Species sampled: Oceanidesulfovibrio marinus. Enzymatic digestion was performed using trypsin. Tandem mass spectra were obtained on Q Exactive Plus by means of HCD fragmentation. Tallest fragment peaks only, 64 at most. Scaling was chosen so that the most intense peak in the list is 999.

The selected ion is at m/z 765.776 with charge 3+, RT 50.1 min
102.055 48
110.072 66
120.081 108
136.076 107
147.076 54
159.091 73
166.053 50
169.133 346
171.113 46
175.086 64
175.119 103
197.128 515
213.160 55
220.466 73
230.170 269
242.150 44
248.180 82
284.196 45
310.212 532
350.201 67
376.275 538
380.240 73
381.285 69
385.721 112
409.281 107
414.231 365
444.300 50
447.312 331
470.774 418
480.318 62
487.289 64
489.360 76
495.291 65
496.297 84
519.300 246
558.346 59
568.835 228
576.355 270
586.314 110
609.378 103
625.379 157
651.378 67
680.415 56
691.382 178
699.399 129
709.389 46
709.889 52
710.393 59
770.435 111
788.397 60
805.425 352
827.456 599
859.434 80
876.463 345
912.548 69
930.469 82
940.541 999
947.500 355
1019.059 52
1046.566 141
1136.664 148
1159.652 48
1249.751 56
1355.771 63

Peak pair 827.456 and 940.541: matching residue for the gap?
Here the gap is 113.085, a match for leucine or isoleucine (L/I) with its residue mass of 113.084.

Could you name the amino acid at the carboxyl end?
K = lysine.

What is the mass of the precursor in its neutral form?
Take the m/z, subtract 1.00728, multiply what remains by 3, and you get 2294.306 Da.

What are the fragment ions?
376.275,y1
447.312,y2
576.355,y3
691.382,y4
805.425,y5
876.463,y6
947.500,y7
1046.566,y8
1159.652,y9
1355.771,y11
586.314,b4
699.399,b5
770.435,b6
827.456,b7
940.541,b8
1136.664,b10
1249.751,b11
558.346,y3-H2O
788.397,y5-NH3
859.434,y6-NH3
930.469,y7-NH3
912.548,a8
169.133,internal PV-CO
171.113,internal GL
197.128,internal PV
213.160,internal VL
242.150,internal GAL
284.196,internal LVA
310.212,internal LPV
409.281,internal PVLV
480.318,internal PVLVA
102.055,imm(E)
230.170,intact tag

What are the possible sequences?
(tmt)-NNGALAGLPVLVAANDEAK(tmt)
ID confidence: 0.99
Other candidates: none in contention

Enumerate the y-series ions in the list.
y1, y2, y3, y4, y5, y6, y7, y8, y9 and y11.

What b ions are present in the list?
b4, b5, b6, b7, b8, b10 and b11.

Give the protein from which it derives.
Tetratricopeptide repeat protein (E8L03_19970, A0ABX6NLR1), residues 74 to 92 (shared; other genes: 1).